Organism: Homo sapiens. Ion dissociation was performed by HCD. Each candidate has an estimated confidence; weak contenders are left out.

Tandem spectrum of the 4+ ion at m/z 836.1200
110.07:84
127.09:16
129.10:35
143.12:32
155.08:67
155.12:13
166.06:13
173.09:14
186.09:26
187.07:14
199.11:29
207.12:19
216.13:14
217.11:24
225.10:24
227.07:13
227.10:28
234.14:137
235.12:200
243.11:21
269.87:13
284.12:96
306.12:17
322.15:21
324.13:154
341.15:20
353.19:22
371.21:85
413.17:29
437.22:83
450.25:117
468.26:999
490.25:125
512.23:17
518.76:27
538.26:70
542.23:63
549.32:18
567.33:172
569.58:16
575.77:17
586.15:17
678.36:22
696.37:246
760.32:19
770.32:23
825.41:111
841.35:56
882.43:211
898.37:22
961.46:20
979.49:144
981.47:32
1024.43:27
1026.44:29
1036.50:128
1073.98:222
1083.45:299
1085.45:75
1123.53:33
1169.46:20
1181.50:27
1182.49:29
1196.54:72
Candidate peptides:
#1 AHLTC[Carbamidomethyl]EAGQGIPEGTC[Carbamidomethyl]HAAQESGPGEEVPHSK 90%
Modified residues: carbamidomethylation on C5 and carbamidomethylation on C16; Calculated monoisotopic mass: 3340.4837 Da; Precursor mass error: -9.8 ppm; Share of listed intensity explained: 69%; Backbone bonds with an ion: 10 of 31; Neutral mass: 3340.451 Da
Matched peaks: 468.26 y4, 696.37 y6, 882.43 y8, 235.12 internal-PH, 567.33 y5, 979.49 y9, 234.14 y2, 1036.50 y10, 490.25 y9^2+, 450.25 y4-18, 825.41 y7, 284.12 internal-PEG, 371.21 y3, 110.07 H immonium, 155.08 internal-GP, 129.10 y1-18, 1123.53 y11, 413.17 internal-PGEE, 199.11 internal-PE-28, 227.10 internal-PE, 518.76 y10^2+, 186.09 internal-GQ, 225.10 internal-HS, 353.19 y3-18, 678.36 y6-18, 243.11 internal-GQG, 322.15 internal-PHS, 341.15 internal-GPGE, 207.12 internal-PH-28, 549.32 y5-18, 512.23 internal-HLTC[Carbamidomethyl], 127.09 internal-GP-28, 216.13 y2-18, 187.07 internal-EG